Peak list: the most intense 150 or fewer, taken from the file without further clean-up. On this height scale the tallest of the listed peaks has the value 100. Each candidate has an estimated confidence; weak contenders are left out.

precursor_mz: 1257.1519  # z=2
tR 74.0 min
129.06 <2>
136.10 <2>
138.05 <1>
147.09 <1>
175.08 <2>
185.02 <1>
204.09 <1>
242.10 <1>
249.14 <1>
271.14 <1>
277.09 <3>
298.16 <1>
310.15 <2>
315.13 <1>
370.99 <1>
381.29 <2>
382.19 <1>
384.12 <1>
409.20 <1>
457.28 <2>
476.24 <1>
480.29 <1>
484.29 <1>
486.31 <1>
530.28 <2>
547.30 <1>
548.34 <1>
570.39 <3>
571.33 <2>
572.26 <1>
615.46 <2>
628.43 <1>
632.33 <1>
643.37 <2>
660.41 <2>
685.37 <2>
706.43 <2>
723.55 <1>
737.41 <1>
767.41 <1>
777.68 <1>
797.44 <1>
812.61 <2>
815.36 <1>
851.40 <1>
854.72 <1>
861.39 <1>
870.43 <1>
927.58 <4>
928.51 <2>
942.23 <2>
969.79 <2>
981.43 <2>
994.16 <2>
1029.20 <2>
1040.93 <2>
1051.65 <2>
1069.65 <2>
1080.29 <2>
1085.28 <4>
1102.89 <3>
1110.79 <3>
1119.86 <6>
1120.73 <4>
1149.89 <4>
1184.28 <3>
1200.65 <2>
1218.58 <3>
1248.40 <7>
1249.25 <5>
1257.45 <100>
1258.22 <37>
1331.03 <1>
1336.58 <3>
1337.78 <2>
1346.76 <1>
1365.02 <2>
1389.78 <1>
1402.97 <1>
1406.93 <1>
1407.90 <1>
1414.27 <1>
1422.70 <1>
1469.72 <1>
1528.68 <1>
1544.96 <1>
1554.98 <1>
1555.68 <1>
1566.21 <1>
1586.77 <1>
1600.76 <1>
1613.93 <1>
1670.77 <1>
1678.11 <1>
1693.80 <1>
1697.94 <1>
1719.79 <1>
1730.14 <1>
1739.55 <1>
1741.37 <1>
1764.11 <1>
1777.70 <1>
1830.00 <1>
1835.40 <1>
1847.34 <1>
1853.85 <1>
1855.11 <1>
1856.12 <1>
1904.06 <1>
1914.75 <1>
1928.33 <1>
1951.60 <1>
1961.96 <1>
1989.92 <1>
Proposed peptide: IYVGNLPSDVREKDLEDLFYK
Posterior probability: 99%
Other contenders: n/a
PTMs: none | Formula: C115H177N27O36 | Protein: Serine/arginine-rich splicing factor 9 (Srsf9, Q9D0B0) | Position in protein: 17-37 | Protein's organism: Mus musculus | Precursor neutral mass: 2512.289 Da | Stretches of unproven order: G4-N5, P7-D9, V10-D14, L15-E16
Ion assignments:
147.09	y1+
310.15	y2+
457.28	y3+
570.39	y4+
685.37	y5+
927.58	y7+
1554.98	y12+
1853.85	y15+
1069.65	y18++
1200.65	y20++
277.09	b2+
547.30	b5+
660.41	b6+
1586.77	b14+
1029.20	b18++
1102.89	b19++
1184.28	b20++
129.06	y1-H2O+
797.44	y6-NH3+
530.28	b5-NH3+
643.37	b6-NH3+
249.14	a2+
632.33	a6+
1248.40	parent-H2O++
136.10	imm(Y)
928.51	y7+ isotope

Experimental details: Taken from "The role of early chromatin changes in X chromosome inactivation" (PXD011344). Taxonomy: Mus musculus. Sample details: strain: TX1072 female embryonic stem cell line or derived clone; material: embryonic stem cell nuclear extract; extract: anti-FLAG immunoprecipitation, on-bead digest. Proteins were digested with trypsin. Measured on Orbitrap Fusion (HCD). Expect fragment mass errors of up to 0.5 m/z.